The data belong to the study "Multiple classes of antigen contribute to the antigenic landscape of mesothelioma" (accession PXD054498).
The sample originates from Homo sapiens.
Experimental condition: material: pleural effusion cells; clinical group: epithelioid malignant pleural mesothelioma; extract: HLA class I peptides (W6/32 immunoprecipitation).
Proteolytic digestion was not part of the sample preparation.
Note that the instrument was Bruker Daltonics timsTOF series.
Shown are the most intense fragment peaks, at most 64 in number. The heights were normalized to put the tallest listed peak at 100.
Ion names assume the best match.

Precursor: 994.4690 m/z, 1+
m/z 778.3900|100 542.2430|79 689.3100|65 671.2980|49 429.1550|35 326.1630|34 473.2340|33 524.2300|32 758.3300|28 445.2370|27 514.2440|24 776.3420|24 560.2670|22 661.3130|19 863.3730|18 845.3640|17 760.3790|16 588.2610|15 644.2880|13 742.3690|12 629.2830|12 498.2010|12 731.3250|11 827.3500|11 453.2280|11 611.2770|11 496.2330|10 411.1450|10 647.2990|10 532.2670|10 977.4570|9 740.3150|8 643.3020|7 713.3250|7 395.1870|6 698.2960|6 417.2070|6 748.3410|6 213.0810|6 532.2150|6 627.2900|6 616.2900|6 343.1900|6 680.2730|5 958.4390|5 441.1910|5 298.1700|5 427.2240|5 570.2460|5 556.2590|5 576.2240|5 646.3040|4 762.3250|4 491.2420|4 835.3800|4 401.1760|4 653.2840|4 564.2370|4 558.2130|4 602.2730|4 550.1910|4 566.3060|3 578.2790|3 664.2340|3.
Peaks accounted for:
- 453.2280: y4
- 566.3060: y5 +L
- 778.3900: y7 +PD
- 429.1550: b4
- 542.2430: b5 +L
- 689.3100: b6 +F
- 776.3420: b7 +S
- 863.3730: b8 +S
- 760.3790: y7-H2O
- 411.1450: b4-H2O
- 524.2300: b5-H2O
- 671.2980: b6-H2O
- 758.3300: b7-H2O
- 845.3640: b8-H2O
- 514.2440: a5
- 661.3130: a6
- 748.3410: a7
- 835.3800: a8
- 977.4570: precursor-NH3
- 213.0810: internal PD
- 326.1630: internal PDL
- 473.2340: internal PDLF
- 560.2670: internal PDLFS
- 647.2990: internal PDLFSS
Likeliest peptide: DTPDLFSSI (confidence 0.99)
Calculated mass: 993.4655 Da; Precursor error: -3.8 ppm; Matched intensity: 69%; Cleavages seen: 6 of 8; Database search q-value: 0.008; Organism: Homo sapiens; Neutral mass: 993.462 Da